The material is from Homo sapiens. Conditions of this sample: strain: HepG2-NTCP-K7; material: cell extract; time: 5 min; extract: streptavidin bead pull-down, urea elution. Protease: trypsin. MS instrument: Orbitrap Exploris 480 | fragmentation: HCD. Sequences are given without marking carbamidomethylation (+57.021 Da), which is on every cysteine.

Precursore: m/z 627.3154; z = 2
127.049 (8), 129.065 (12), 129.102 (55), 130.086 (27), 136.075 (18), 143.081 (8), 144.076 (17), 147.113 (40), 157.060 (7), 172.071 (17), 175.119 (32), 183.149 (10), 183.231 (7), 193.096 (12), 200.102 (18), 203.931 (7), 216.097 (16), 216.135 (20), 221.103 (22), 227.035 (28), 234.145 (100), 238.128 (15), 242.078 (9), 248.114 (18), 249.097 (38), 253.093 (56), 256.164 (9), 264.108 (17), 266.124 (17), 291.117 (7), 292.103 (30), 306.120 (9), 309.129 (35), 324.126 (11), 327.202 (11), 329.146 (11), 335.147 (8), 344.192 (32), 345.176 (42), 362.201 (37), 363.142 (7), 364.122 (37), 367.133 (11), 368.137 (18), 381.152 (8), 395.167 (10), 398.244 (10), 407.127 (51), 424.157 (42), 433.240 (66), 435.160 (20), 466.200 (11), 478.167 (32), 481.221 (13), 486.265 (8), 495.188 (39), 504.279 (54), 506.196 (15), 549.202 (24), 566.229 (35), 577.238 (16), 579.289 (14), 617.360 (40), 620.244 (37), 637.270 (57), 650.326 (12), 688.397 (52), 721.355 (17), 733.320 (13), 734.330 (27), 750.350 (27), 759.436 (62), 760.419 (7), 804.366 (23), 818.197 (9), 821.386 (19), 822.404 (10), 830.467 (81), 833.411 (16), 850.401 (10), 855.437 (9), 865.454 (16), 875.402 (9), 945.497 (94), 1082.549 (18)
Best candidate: (+43.01)-QHDAAALAAQSK
Confidence in the match: probable
PTMs: carbamylation on the N-terminus
Monoisotopic mass: 1252.6160 Da
Intensity explained: 71%
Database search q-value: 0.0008
From protein: Isoform 6 of Actin-binding LIM protein 1 (ABLIM1, O14639-6)
Residues: 498-509
Organism: Homo sapiens
Neutral mass: 1252.616 Da
Order taken from the database: none
Fragment assignments: y1-H2O (129.102) | y1-NH3 (130.086) | int. AA (143.081) | a1 (144.076) | y1 (147.113) | b1 (172.071) | int. AQ (200.102) | int. QS (216.097) | y2-H2O (216.135) | y2 (234.145) | int. HD (253.093) | int. AAL (256.164) | b2-H2O (291.117) | b2-NH3 (292.103) | b2 (309.129) | int. AAAL (327.202) | int. DAAA (329.146) | y3-H2O (344.192) | y3-NH3 (345.176) | y3 (362.201) | int. HDAA (395.167) | b3-NH3 (407.127) | b3 (424.157) | y4 (433.240) | b4-NH3 (478.167) | y5-H2O (486.265) | b4 (495.188) | y5 (504.279) | b5-NH3 (549.202) | b5 (566.229) | y6 (617.360) | b6-NH3 (620.244) | b6 (637.270) | y7 (688.397) | b7-NH3 (733.320) | b7 (750.350) | y8 (759.436) | b8-NH3 (804.366) | b8 (821.386) | y9 (830.467) | b9-NH3 (875.402) | y10 (945.497) | y11 (1082.549)